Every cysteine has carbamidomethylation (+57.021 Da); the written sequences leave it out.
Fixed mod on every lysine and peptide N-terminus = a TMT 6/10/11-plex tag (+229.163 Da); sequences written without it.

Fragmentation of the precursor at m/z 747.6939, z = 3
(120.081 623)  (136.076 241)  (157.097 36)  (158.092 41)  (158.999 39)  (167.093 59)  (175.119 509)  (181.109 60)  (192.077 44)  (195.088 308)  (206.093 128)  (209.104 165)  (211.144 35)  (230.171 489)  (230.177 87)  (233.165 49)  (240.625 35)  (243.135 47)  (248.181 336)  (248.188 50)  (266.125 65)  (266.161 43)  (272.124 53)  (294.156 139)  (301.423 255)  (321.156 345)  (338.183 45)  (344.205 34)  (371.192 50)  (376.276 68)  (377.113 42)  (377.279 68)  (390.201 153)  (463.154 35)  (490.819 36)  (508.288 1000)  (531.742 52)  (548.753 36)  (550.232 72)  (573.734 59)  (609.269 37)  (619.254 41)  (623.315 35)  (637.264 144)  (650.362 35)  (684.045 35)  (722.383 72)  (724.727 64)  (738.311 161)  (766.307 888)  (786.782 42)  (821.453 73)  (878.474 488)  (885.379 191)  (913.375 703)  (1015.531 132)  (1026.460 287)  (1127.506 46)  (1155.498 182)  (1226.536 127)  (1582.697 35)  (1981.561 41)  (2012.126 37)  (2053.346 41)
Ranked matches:
1) CCSEFIEAHGVVDGIYR, 99%
Modified residues: only the fixed ones
Molecular formula: C94[13C]4H150N25[15N]O30S2
Precursor error: +1.9 ppm
Intensity explained: 82%
Bonds covered: 15 of 16
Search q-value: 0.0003
Source protein: Rho GTPase-activating protein 33 (Arhgap33, Q80YF9)
Annotated peaks: 120.081 (imm F), 136.076 (imm Y), 157.097 (internal GV), 158.092 (y1-17), 167.093 (internal HG-28), 175.119 (y1), 181.109 (internal AH-28), 195.088 (internal HG), 209.104 (internal AH), 230.171 (whole tag), 243.135 (internal IE), 266.125 (internal AHG), 272.124 (internal VDG), 294.156 (internal HGV), 321.156 (y2-17), 338.183 (y2), 371.192 (internal GVVD), 377.113 (internal CSE), 390.201 (b1), 508.288 (y4), 550.232 (b2), 609.269 (a3), 619.254 (b3-18), 623.315 (y5), 637.264 (b3), 722.383 (y6), 738.311 (a4), 766.307 (b4), 821.453 (y7), 878.474 (y8), 885.379 (a5), 913.375 (b5), 1015.531 (y9), 1026.460 (b6), 1127.506 (a7), 1155.498 (b7), 1226.536 (b8)

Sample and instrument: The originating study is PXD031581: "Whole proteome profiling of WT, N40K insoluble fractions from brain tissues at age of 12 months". Source organism: Mus musculus. Conditions of this sample: run type: fraction series; material: hippocampus; time: 12 months of age; extract: RIPA-insoluble fraction (8 M urea, 2% SDS); tmt mix: wild type and N40K transgenic; fraction: 34. Peptides were produced with trypsin as the protease. Spectra were recorded on Q Exactive HF using HCD fragmentation.